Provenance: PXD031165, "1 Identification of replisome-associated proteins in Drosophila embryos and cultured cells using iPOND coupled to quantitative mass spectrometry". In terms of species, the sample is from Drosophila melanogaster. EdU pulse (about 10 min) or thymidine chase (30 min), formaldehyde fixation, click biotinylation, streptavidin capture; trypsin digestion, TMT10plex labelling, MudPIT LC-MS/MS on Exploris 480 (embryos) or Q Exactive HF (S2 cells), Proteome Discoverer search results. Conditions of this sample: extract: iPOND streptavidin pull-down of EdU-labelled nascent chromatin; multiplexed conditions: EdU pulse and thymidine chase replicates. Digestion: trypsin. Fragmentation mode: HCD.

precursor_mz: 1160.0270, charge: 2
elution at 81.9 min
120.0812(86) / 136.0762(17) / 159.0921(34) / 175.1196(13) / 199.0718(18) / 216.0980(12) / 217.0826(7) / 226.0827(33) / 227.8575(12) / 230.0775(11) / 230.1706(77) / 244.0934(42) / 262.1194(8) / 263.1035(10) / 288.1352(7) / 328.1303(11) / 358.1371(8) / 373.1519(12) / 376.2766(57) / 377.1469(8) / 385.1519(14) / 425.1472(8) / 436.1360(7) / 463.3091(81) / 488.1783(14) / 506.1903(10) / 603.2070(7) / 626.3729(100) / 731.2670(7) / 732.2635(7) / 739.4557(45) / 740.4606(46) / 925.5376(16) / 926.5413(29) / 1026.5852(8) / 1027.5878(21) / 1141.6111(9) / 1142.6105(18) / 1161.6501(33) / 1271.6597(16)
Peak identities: {"y(3)": 626.3729, "immonium F": 120.0812, "y(2)": 463.3091, "whole tag": 230.1706, "y(1)": 376.2766, "y(4)": 739.4557, "b(2)": 244.0934, "immonium W": 159.0921, "b(2)-18": 226.0827, "int DT-18": 199.0718, "immonium Y": 136.0762, "y(5)": 925.5376, "b(4)-18": 488.1783, "b(3)-18": 373.1519, "a(2)": 216.0980, "int DN": 230.0775, "int FD": 263.1035, "b(4)": 506.1903, "y(7)": 1141.6111, "int NFD": 377.1469, "y(6)": 1026.5852, "int NEN": 358.1371, "int NF": 262.1194, "int DT": 217.0826, "b(6)-18": 731.2670, "int TW": 288.1352, "b(5)-17": 603.2070}
Possible identities:
* ENFDNENWEDTWIYSK[+229.1629], probability 99%
PTMs: a TMT 6/10/11-plex tag on K16 | Chemical formula: C102[13C]4H144N23[15N]O35 | Calculated monoisotopic mass: 2318.0330 Da | Precursor error: +2.8 ppm | Share of listed intensity explained: 76% | Backbone bonds with an ion: 9 of 15 | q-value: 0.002 | Precursor neutral mass: 2318.039 Da